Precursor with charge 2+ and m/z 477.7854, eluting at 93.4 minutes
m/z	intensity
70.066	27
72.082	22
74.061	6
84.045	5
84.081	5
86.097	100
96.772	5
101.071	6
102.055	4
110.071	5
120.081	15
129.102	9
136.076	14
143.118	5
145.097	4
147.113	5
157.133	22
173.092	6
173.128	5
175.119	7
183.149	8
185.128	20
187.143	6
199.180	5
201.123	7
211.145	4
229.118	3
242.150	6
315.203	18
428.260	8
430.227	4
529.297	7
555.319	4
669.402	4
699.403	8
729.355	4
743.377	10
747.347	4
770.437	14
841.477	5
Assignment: LAAGIVDPAK (confidence 99%)
Formula: C43H75N11O13
Theoretical neutral mass: 953.5546 Da
Precursor mass error: +1.7 ppm
Share of listed intensity explained: 65%
Bonds covered: 7 of 9
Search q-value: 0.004
Specificity: one end was not made by the enzyme
Stretches of unproven order: G4-I5, P8-A9
Fragment annotation: 70.066 = immonium P; 72.082 = immonium V; 84.081 = immonium K-NH3; 86.097 = immonium L/I; 129.102 = y1-H2O; 147.113 = y1; 157.133 = a2; 185.128 = b2; 201.123 = y2-NH3; 242.150 = internal-AGI; 315.203 = y3; 430.227 = y4; 529.297 = y5; 699.403 = y7; 770.437 = y8; 841.477 = y9

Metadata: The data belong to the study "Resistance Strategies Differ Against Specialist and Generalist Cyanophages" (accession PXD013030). The sample: organism: Synechococcus; treatment: cyanophage infection. The proteins had been digested by trypsin. How were the spectra acquired? On Q Exactive, using HCD.